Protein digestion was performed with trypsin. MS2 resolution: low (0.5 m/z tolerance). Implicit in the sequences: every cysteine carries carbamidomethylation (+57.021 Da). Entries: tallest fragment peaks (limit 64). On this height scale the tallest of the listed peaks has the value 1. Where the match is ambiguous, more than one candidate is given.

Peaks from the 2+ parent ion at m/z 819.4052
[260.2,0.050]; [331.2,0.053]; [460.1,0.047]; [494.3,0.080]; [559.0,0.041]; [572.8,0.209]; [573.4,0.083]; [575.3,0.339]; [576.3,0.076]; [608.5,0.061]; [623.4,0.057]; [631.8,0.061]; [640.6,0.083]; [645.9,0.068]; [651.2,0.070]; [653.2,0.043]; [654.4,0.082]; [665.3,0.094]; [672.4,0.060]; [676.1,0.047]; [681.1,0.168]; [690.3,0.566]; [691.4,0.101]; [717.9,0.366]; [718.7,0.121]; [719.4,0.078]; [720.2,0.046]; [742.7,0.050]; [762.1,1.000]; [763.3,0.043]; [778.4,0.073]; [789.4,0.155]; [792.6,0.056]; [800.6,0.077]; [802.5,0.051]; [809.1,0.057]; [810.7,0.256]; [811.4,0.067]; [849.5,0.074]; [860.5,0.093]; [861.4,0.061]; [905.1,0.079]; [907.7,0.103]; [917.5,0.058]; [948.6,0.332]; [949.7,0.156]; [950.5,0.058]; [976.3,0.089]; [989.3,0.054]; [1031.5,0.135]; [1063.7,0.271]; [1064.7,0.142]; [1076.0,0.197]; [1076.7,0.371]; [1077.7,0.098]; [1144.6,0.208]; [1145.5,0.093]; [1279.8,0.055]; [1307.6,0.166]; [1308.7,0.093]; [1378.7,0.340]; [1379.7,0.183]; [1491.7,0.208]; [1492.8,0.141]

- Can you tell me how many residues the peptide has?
  Residues: 15.

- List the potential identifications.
  DRSTDDVAGNLYAIK (very high, 99%)

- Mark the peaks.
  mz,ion
260.2,y2
494.3,y4
778.4,y7
849.5,y8
948.6,y9
1063.7,y10
1279.8,y12
640.6,y12^2
762.1,y14^2
575.3,b5
690.3,b6
789.4,b7
860.5,b8
917.5,b9
1031.5,b10
1144.6,b11
572.8,b11^2
1307.6,b12
654.4,b12^2
1378.7,b13
1491.7,b14
672.4,b6-H2O
810.7,parent-H2O^2
576.3,b5 isotope
691.4,b6 isotope
861.4,b8 isotope
949.7,y9 isotope
1064.7,y10 isotope
1145.5,b11 isotope
1308.7,b12 isotope
1379.7,b13 isotope
1492.8,b14 isotope

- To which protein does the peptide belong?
  Photosystem II stability/assembly factor (CHLRE_06g273700v5, A0A2K3DNI1), residues 365 to 379.

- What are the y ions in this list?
  y2, y4, y7, y8, y9, y10, y12 and y14.

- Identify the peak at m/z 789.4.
  The m/z 789.4 peak is b7, meaning the first 7 residues (DRSTDDV), charge 1+.